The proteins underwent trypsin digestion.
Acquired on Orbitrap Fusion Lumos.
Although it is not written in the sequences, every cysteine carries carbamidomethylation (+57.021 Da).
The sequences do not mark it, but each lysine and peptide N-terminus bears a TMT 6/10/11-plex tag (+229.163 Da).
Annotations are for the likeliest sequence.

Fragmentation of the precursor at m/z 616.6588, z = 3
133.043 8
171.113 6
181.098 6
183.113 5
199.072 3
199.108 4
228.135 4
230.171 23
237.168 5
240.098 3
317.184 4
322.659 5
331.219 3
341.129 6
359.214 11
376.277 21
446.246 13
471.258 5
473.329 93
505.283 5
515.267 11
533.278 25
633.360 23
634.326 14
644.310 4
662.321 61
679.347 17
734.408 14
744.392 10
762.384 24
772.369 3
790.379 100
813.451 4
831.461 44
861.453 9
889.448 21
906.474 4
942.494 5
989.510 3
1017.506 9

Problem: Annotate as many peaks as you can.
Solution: Imm-C(cam) = 133.04 | internal PT-28 = 171.11 | internal PT-18 = 181.10 | internal PT = 199.11 | internal QV = 228.14 | cleaved tag = 230.17 | y2(2+) = 237.17 | y3(2+) = 317.18 | a1 = 331.22 | b1 = 359.21 | y1 = 376.28 | b2 = 446.25 | y6-18(2+) = 471.26 | y2 = 473.33 | a3 = 505.28 | b3-18 = 515.27 | b3 = 533.28 | y3 = 633.36 | a4 = 634.33 | b4-18 = 644.31 | b4 = 662.32 | y4 = 734.41 | a5 = 762.38 | b5-18 = 772.37 | b5 = 790.38 | y5-18 = 813.45 | y5 = 831.46 | a6 = 861.45 | b6 = 889.45 | y6-17 = 942.49 | a7 = 989.51 | b7 = 1017.51

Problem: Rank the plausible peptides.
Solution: ESSEQVQPTCPK
Confidence in the match: firm

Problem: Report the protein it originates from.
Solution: Tetraspanin-2 (Tspan2, Q922J6), residues 155 to 166.

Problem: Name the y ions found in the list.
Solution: y1, y2, y3, y4 and y5.

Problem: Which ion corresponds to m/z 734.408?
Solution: Ion y4 is the peak at m/z 734.408: the last 4 residues (TCPK), charge 1+.

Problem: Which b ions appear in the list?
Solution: b1, b2, b3, b4, b5, b6 and b7.